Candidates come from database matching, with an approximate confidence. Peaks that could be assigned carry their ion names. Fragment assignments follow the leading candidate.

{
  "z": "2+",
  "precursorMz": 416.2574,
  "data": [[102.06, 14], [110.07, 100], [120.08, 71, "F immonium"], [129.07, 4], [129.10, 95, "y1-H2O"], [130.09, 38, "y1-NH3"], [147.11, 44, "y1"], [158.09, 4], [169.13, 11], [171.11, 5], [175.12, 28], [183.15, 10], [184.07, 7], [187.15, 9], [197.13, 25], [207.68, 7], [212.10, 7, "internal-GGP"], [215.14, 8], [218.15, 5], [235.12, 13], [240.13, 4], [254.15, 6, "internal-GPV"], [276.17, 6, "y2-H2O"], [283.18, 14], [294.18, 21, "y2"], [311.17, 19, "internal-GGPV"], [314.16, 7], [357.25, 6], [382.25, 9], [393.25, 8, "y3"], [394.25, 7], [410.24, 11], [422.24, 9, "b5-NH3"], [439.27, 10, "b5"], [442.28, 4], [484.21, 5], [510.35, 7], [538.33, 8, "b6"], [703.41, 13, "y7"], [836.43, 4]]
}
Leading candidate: KGGPVVFK (0.99)
Formula: C40H66N10O9
Protein: Alcohol dehydrogenase 1 (adh-1, Q9P6C8)
Protein positions: 18-25

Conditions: Source species: Neurospora crassa. Digestion enzyme: trypsin. Analysis was carried out on Q Exactive.